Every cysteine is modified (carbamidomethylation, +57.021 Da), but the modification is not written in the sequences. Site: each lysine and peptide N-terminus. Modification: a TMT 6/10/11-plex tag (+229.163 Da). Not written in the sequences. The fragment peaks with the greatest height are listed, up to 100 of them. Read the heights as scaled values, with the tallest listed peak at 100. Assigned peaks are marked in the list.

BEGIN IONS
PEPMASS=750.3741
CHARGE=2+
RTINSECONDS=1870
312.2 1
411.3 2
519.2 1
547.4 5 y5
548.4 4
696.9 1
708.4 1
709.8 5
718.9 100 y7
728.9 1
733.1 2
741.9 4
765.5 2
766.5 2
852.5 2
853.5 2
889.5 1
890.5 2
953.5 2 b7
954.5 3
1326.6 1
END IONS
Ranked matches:
1. TMATM(ox)GDTLASR - 0.35
2. TM(ox)ATMGDTLASR - 0.25
The doubt is over which residue is modified.
Precursor neutral mass: 1498.734 Da

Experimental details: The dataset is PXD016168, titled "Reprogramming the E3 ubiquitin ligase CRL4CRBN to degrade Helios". Sample organism: Homo sapiens. Sample details: run type: fraction series; strain: Jurkat; material: cells; health: T-cell acute lymphoblastic leukemia cell line; time: 4 hours; tmt channels: vehicle (DMSO) x3, ALV1 1 µM, ALV2 1 µM; fraction: 24. Protein cleavage by trypsin. These are CID spectra acquired on Orbitrap Fusion Lumos. The fragment scans are low resolution (about ±0.5 m/z).